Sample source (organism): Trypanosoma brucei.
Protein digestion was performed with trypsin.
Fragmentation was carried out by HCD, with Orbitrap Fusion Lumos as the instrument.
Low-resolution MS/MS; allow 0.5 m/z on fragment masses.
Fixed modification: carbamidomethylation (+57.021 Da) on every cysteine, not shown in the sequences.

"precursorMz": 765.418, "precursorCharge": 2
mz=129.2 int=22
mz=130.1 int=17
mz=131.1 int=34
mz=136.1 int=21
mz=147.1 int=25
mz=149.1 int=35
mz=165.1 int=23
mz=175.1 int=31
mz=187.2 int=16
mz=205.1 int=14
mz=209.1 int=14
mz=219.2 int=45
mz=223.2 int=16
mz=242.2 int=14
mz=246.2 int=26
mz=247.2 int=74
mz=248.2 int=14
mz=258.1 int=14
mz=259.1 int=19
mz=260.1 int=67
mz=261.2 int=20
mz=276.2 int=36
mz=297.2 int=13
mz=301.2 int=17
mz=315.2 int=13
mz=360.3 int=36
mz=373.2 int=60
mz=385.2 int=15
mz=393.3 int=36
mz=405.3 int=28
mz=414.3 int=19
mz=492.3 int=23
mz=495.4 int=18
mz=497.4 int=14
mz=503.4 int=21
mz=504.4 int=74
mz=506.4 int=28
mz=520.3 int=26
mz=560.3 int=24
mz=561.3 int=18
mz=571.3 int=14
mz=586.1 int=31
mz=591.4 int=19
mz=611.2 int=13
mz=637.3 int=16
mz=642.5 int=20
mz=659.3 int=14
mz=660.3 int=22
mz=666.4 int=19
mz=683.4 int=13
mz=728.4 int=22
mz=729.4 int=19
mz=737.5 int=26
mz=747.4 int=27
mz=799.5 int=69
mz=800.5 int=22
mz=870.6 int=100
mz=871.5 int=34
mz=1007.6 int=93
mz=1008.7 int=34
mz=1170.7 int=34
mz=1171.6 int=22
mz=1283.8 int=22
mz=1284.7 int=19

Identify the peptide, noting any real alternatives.
FVLYHAATNQPLR
Confidence: high

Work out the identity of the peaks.
imm Y	136.1
y(1)+	175.1
a(2)+	219.2
b(2)+	247.2
b(3)+	360.3
y(3)+	385.2
y(4)-H2O+ or a(4)+	495.4
y(9)++	504.4
y(10)++	586.1
b(5)-H2O+ or y(11)++	642.5
b(5)+	660.3
y(6)+	728.4
y(7)+	799.5
y(7)+ M+1	800.5
y(8)+	870.6
y(8)+ M+1	871.5
y(9)+	1007.6
y(9)+ M+1	1008.7
y(10)+	1170.7
y(10)+ M+1	1171.6
y(11)+	1283.8
y(11)+ M+1	1284.7

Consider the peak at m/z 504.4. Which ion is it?
The ion at m/z 504.4 is y(9)++, corresponding to the last 9 residues (HAATNQPLR), charge 2+.

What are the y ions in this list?
y1, y3, y6, y7, y8, y9, y10 and y11.